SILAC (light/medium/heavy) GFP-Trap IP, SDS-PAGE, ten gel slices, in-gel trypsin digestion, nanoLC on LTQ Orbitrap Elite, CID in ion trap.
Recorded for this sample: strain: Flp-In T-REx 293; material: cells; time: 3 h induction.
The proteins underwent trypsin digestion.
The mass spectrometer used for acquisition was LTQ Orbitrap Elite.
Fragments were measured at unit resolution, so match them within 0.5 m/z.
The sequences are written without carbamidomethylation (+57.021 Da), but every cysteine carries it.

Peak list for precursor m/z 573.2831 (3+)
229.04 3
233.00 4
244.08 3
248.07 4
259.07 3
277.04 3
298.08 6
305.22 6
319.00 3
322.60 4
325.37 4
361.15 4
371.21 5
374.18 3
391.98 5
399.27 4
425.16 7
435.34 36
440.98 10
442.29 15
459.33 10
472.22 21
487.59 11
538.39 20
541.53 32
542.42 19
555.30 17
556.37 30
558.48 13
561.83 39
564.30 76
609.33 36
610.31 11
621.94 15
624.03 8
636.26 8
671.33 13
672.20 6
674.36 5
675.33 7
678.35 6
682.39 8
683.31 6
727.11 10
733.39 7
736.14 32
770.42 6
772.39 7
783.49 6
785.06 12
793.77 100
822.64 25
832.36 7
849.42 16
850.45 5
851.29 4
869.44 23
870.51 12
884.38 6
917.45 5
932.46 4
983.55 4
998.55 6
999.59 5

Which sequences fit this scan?
K(+4.03)DEVCVNPYHYQR(+6.02)
Probability correct: 99%
Alternative assignments: none

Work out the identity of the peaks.
| m/z | ion |
|---|---|
| 248.07 | b2 |
| 435.34 | y6^2+ |
| 459.33 | b4-17 |
| 472.22 | y3 |
| 541.53 | y8^2+ |
| 555.30 | b9^2+ |
| 609.33 | y4 |
| 610.31 | y4 isotope |
| 621.94 | y9^2+ |
| 624.03 | b10^2+ |
| 636.26 | b5 |
| 671.33 | y10^2+ |
| 736.14 | y11^2+ |
| 772.39 | y5 |
| 793.77 | y12^2+ |
| 849.42 | b7 |
| 850.45 | b7 isotope |
| 869.44 | y6 |
| 870.51 | y6 isotope |
| 983.55 | y7 |

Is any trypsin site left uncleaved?
Missed sites: 0.

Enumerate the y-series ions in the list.
y3, y4, y5, y6, y7, y8, y9, y10, y11 and y12.

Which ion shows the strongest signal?
m/z 793.77 is due to y12^2+, that is, the last 12 residues (DEVCVNPYHYQR), charge 2+.

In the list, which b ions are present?
b2, b5, b7, b9 and b10.